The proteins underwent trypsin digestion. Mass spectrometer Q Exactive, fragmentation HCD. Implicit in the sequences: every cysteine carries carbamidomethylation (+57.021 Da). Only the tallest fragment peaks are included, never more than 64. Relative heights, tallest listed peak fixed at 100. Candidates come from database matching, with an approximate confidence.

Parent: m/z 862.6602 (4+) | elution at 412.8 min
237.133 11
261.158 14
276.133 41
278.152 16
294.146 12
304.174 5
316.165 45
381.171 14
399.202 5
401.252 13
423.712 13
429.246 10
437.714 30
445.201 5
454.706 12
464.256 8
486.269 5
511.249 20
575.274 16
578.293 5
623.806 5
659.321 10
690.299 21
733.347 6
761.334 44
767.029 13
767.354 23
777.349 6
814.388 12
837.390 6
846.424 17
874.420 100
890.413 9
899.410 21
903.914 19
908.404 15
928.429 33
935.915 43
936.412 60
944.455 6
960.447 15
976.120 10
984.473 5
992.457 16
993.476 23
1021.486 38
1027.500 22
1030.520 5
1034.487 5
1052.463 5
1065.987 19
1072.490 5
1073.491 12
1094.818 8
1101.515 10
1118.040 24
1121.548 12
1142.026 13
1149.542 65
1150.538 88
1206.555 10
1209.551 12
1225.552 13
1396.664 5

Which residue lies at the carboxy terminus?
Lysine, K.

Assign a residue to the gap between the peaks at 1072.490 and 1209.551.
Between the peaks lies a gap of 137.061, matching histidine (H), for which the residue mass is 137.059.

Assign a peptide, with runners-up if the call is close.
FRCPEALFQPAFLGM[Oxidation]ESAGIHETTYNSVMK (0.99)

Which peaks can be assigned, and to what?
261.158 = int(LF); 276.133 = int(FQ); 278.152 = y2; 304.174 = b2; 316.165 = int(PAF); 381.171 = b6 2+; 429.246 = int(PAFL); 437.714 = b7 2+; 464.256 = y4; 486.269 = int(LFQP); 511.249 = b8 2+; 575.274 = b9 2+; 578.293 = y5; 623.806 = b10 2+; 659.321 = b11 2+; 690.299 = b5; 733.347 = a6; 761.334 = b6; 767.029 = y21 3+; 846.424 = a7; 874.420 = b7; 903.914 = y17-CH4SO 2+; 935.915 = y17 2+; 936.412 = y17 2+ M+1; 992.457 = y18 2+; 1021.486 = b8; 1065.987 = y19 2+; 1072.490 = y9; 1101.515 = y20 2+; 1121.548 = a9; 1149.542 = b9; 1150.538 = b9 M+1; 1209.551 = y10

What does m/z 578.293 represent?
m/z 578.293 represents y5, namely the last 5 residues (NSVMK), charge 1+.

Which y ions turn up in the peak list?
y2, y4, y5, y9, y10, y17, y18, y19, y20 and y21.